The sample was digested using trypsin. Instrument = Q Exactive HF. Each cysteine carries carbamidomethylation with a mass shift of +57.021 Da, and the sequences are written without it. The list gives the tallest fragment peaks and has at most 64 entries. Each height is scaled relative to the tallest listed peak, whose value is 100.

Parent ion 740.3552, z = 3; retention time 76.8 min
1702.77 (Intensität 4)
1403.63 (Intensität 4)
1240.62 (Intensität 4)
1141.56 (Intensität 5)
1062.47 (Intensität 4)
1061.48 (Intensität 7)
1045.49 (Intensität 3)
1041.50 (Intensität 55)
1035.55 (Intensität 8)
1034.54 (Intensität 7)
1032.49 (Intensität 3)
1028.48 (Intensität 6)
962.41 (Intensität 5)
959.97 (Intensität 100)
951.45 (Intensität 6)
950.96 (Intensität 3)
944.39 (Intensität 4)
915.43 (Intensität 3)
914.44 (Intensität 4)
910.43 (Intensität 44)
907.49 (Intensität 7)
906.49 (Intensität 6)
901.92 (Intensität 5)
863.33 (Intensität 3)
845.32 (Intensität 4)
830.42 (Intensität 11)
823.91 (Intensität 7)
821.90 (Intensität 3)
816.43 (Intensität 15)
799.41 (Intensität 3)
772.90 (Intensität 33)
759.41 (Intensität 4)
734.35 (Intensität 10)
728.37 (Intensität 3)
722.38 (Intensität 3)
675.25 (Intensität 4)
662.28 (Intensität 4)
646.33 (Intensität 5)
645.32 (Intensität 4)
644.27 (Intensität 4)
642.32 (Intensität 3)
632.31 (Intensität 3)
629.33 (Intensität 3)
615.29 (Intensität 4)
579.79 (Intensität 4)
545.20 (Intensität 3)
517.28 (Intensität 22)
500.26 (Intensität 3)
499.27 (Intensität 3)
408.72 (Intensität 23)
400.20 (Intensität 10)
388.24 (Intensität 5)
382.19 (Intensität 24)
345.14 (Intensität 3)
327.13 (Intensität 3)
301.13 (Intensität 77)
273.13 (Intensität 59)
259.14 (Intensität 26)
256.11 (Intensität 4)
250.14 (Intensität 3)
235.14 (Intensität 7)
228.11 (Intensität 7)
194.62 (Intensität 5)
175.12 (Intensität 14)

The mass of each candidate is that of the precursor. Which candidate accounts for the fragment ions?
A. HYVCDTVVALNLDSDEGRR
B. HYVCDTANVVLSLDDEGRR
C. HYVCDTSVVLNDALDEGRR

Candidate C.

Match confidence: 0.99
Fragment ions: {"175.12": "y1", "194.62": "y3^2", "250.14": "y4-18^2", "259.14": "y4^2", "273.13": "a2", "301.13": "b2", "382.19": "b3-18", "388.24": "y3", "400.20": "b3", "408.72": "y7^2", "499.27": "y4-18", "500.26": "y4-17", "517.28": "y4", "579.79": "y10^2", "615.29": "y5-17", "629.33": "y11^2", "632.31": "y5", "675.25": "b5", "722.38": "y13^2", "728.37": "y6-17", "734.35": "precursor-18^3", "772.90": "y14^2", "799.41": "y7-17", "816.43": "y7", "821.90": "y15-17^2", "830.42": "y15^2", "845.32": "b7-18", "863.33": "b7", "901.92": "y16-17^2", "910.43": "y16^2", "944.39": "b8-18", "950.96": "y17-18^2", "951.45": "y17-17^2", "959.97": "y17^2", "962.41": "b8", "1028.48": "y9-17", "1032.49": "y18-18^2", "1041.50": "y18^2", "1061.48": "b9", "1141.56": "y10-17", "1240.62": "y11-17", "1403.63": "b12", "1702.77": "b15"}